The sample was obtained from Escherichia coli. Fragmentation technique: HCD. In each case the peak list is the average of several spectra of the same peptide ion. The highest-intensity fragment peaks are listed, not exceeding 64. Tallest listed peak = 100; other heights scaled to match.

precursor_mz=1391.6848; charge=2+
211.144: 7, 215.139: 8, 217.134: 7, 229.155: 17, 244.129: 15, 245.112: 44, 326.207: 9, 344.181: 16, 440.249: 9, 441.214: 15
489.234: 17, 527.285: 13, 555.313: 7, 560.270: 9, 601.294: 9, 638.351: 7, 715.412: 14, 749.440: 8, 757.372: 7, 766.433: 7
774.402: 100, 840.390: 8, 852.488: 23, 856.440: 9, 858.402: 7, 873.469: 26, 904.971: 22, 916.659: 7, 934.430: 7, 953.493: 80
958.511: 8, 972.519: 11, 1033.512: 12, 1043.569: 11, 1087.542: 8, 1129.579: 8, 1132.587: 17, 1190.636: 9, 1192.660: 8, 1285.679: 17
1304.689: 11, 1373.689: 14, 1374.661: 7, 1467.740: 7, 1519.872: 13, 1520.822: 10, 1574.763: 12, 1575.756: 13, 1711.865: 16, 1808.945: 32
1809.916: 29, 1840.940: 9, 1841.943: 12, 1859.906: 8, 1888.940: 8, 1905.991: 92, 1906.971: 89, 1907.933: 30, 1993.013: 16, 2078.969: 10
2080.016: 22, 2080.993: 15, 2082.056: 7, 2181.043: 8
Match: TLEWATSSPPPF[Deamidated]YNFAVVPHVHER
Chance of being right: 0.99
Not ruled out: nothing close
Modified residues: deamidation on F12
Monoisotopic mass: 2781.3551 Da
Intensity explained: 34%
Species: Escherichia coli
Annotated peaks:
b2 215.139
b3 344.181
y3 441.214
b5 601.294
y6-NH3 757.372
y6 774.402
y7-NH3 856.440
b8-H2O 858.402
y7 873.469
y8 972.519
y9 1043.569
y10 1190.636
y11 1304.689
y12 1467.740
y15 1809.916
y16-H2O 1888.940
y16 1906.971
y18 2080.993